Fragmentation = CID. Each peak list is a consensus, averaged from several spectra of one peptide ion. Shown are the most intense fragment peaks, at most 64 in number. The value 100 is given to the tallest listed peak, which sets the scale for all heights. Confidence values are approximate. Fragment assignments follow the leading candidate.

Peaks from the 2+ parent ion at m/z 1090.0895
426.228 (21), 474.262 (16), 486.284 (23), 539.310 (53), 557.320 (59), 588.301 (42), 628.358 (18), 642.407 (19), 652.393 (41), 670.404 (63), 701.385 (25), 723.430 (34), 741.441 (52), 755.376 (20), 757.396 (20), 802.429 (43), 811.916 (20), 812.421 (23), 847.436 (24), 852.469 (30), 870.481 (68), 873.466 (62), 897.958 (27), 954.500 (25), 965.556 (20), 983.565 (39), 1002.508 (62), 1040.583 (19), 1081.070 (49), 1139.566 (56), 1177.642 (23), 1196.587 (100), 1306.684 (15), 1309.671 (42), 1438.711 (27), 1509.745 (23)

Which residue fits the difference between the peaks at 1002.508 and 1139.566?
A difference of 137.058 is observed; it matches histidine (H), residue mass 137.059.

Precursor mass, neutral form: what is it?
Taking the proton mass 1.00728 off the m/z and then multiplying by 2 gives 2178.164 Da.

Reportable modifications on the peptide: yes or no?
No, none to report.

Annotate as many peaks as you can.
{"y4": 474.262, "y5": 588.301, "y6": 701.385, "y7": 802.429, "y8": 873.466, "y9": 1002.508, "y10": 1139.566, "y11": 1196.587, "y12": 1309.671, "y13": 1438.711, "y14": 1509.745, "y14 2+": 755.376, "y15 2+": 811.916, "y16 2+": 847.436, "y17 2+": 897.958, "y18 2+": 954.500, "b5": 486.284, "b6": 557.320, "b7": 670.404, "b8": 741.441, "b9": 870.481, "b10": 983.565, "b11": 1040.583, "b12": 1177.642, "b13": 1306.684, "b6-H2O": 539.310, "b7-H2O": 652.393, "b8-H2O": 723.430, "b9-H2O": 852.469, "b10-H2O": 965.556, "a7": 642.407, "p-H2O 2+": 1081.070, "y15 2+ iso1": 812.421}

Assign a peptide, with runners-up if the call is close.
GTLLTALAELGHEATINEAVR
Confidence: 99%